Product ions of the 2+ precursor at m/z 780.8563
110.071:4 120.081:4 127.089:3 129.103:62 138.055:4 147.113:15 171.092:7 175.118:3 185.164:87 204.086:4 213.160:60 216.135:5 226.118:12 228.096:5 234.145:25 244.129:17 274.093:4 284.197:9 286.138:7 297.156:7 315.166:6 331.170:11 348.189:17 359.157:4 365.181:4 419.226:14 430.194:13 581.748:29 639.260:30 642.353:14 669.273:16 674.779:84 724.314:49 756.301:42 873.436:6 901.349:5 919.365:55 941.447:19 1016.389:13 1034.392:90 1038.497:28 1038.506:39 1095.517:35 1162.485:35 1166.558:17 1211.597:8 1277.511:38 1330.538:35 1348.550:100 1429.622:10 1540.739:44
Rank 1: IVADKDYSC[Methylthio]TANSK (prob. 0.99)
PTMs: methylthio (MMTS) blocking on C9
Chemical formula: C64H105N17O24S2
Theoretical neutral mass: 1559.6960 Da
Precursor error: +1.3 ppm
Intensity explained: 77%
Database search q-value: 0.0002
Neutral mass: 1559.698 Da
Residues whose order the peaks leave open: C9-T10
What each peak is:
110.071 4 ?
120.081 4 ?
127.089 3 ?
129.103 62 y1-18
138.055 4 ?
147.113 15 y1
171.092 7 ?
175.118 3 ?
185.164 87 a2
204.086 4 ?
213.160 60 b2
216.135 5 y2-18
226.118 12 ?
228.096 5 ?
234.145 25 y2
244.129 17 int(DK)
274.093 4 ?
284.197 9 b3
286.138 7 int(VAD)
297.156 7 ?
315.166 6 int(ADK)
331.170 11 ?
348.189 17 y3
359.157 4 int(DKD)
365.181 4 ?
419.226 14 y4
430.194 13 int(ADKD)
581.748 29 y10^2+
639.260 30 y11^2+
642.353 14 ?
669.273 16 y6
674.779 84 y12^2+
724.314 49 y13^2+
756.301 42 y7
873.436 6 ?
901.349 5 y8-18
919.365 55 y8
941.447 19 ?
1016.389 13 y9-18
1034.392 90 y9
1038.497 28 ?
1038.506 39 ?
1095.517 35 ?
1162.485 35 y10
1166.558 17 ?
1211.597 8 ?
1277.511 38 y11
1330.538 35 y12-18
1348.550 100 y12
1429.622 10 ?
1540.739 44 ?

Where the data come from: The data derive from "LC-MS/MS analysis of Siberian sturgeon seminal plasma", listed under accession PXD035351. The analysed material came from Acipenser baerii. Sample details: material: seminal plasma; treatment: LH-RH injection. Digested with trypsin. For these measurements the instrument was Orbitrap Exploris 480.